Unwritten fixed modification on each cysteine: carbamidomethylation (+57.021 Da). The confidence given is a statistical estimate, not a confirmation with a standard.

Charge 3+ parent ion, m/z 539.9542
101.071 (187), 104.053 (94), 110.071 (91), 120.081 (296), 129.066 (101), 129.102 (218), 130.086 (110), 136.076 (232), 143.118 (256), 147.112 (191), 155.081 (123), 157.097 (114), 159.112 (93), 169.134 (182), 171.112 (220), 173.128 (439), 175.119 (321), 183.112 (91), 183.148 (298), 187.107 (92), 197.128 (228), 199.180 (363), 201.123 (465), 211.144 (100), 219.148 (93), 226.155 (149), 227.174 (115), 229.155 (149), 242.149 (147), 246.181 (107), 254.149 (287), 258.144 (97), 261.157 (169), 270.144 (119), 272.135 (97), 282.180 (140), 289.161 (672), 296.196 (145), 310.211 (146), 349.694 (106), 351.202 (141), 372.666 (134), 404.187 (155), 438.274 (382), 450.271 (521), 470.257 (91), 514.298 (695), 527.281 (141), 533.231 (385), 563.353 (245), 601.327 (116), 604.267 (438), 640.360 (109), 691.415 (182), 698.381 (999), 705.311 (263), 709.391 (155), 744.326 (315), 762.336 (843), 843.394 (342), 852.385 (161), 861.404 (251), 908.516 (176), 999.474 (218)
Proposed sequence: LSISSIGVVGTAEDNR
Confidence: very strong, 99%
Modified residues: none | Formula: C67H116N20O26 | Precursor neutral mass: 1616.841 Da | Residues the ladder does not order: L1-S2, I3-V8
Fragment annotation:
- a2+, 173.128
- y1+, 175.119
- b2-H2O+, 183.112
- b2+, 201.123
- internal-SIG, 258.144
- y2-NH3+, 272.135
- y2+, 289.161
- b3-H2O+, 296.196
- y7-H2O++, 372.666
- y3+, 404.187
- b5-H2O+, 470.257
- y4+, 533.231
- y5+, 604.267
- b7-H2O+, 640.360
- y6+, 705.311
- y7-H2O+, 744.326
- y7+, 762.336
- y8-H2O+, 843.394
- y8+, 861.404

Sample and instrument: The sample was sourced from Homo sapiens. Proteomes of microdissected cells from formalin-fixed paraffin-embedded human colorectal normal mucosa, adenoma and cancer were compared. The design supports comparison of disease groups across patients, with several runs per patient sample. Which fragmentation method? HCD.